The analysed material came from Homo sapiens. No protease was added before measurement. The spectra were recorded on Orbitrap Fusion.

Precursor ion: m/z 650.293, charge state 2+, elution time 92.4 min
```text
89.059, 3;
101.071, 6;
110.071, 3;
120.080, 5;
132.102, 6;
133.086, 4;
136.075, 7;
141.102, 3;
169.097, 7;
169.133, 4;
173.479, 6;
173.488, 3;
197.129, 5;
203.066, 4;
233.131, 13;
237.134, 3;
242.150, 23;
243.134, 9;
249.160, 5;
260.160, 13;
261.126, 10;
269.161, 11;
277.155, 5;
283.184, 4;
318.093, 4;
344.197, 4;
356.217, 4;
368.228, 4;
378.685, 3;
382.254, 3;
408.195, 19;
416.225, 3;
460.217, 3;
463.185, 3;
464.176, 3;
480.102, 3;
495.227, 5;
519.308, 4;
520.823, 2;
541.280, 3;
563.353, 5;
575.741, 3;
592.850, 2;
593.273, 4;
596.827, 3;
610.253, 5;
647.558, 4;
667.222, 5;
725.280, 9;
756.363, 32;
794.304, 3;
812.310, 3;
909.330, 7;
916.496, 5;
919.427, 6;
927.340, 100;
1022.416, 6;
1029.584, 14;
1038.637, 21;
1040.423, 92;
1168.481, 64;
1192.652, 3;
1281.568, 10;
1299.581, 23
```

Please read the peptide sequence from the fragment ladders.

Neutral mass 1298.571 Da (precursor m/z 650.293, 2+).

Reading from the N-terminal end, the b series starts at a proton (1.007):
b2 261.126: +260.119 = a gap (could be L/I + M(+15.99), or P + Y, in either order)
b3 408.195: +147.069 = F
b4 495.227: +87.032 = S
b5 610.253: +115.026 = D
b6 725.280: +115.027 = D
b7 812.310: +87.030 = S
b8 927.340: +115.030 = D
b9 1040.423: +113.083 = L/I
b10 1168.481: +128.058 = Q
Taking water and the last b ion from MH+ leaves 113.09 = L/I

These steps get as far as (260.119 Da)FSDDSDLQL, leaving the gaps open. L = Leu or Ile.

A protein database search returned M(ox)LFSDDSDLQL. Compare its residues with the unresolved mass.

M(ox)L weighs 260.119, for the gap of 260.119.
The whole peptide comes to 1298.570 Da, against 1298.571 measured.

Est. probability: 99%
Ion assignments: 132.102 is y1; 260.160 is y2; 261.126 is b2; 408.195 is b3; 495.227 is b4; 610.253 is b5; 725.280 is b6; 812.310 is b7; 927.340 is b8; 1040.423 is b9; 1168.481 is b10; 242.150 is y2-H2O; 243.134 is y2-NH3; 356.217 is y3-NH3; 197.129 is b2-CH4SO; 344.197 is b3-CH4SO; 794.304 is b7-H2O; 909.330 is b8-H2O; 1022.416 is b9-H2O; 233.131 is a2; 1299.581 is p; 203.066 is int SD; 318.093 is int SDD; 101.071 is immonium Q; 120.080 is immonium F